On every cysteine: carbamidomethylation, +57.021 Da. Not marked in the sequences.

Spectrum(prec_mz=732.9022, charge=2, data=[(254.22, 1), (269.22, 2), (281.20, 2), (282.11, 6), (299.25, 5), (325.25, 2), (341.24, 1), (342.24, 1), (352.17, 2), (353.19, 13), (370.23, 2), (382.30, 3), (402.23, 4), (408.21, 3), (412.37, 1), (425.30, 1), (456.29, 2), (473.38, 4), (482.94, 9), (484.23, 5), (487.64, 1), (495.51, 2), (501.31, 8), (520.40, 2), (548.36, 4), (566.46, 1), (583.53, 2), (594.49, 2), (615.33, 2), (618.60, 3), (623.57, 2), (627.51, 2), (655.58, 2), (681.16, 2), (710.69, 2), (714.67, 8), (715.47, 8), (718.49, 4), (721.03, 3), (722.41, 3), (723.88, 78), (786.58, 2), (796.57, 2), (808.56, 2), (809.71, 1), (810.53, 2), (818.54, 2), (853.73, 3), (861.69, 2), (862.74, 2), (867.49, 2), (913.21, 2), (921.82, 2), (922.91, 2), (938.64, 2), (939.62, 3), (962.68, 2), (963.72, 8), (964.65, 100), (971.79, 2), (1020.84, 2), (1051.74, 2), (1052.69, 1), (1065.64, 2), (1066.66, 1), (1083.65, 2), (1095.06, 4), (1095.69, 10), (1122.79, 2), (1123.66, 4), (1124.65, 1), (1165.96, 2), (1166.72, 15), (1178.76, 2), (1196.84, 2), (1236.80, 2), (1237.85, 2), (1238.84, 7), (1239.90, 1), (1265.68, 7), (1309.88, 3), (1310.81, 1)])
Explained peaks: 382.30 y(3) +INK(+8), 964.65 y(9), 482.94 y(9)++, 1095.69 y(10) +M, 548.36 y(10)++, 1166.72 y(11) +A, 1265.68 y(12) +V, 299.25 b(3) +QAV, 501.31 b(5) +AM, 1083.65 b(11), 282.11 b(3)-NH3, 352.17 b(4)-H2O, 353.19 b(4)-NH3, 484.23 b(5)-NH3, 1178.76 b(12)-H2O, 473.38 a(5), 723.88 precursor-H2O++
Best hit: QAVAMPASDVIINK(+8) (0.99)
PTMs: a heavy SILAC label on K14 | Elemental formula: C57[13C]6H109N15[15N]2O20S | Calculated monoisotopic mass: 1463.7897 Da | Precursor mass error: +0.1 ppm | Backbone bonds with an ion: 5 of 13 | Organism: Staphylococcus aureus | Neutral mass: 1463.790 Da | Order taken from the database: Q1-A2, P6-I11, I12-K14

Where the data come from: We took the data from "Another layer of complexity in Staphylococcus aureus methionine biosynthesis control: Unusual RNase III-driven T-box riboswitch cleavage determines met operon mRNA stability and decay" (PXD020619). The sample comes from Staphylococcus aureus subsp. aureus str. Newman. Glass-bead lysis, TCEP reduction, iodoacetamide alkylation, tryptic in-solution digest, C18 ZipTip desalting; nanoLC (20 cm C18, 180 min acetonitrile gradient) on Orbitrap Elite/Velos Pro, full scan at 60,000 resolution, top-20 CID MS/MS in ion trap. Sample conditions: strain: Newman; material: cells; medium: chemically defined medium without methionine; treatment: methionine addition after methionine deprivation; dose: 10 mM methionine. The peptides come from proteins digested with trypsin. Fragment masses are of low resolution, good to about 0.5 m/z.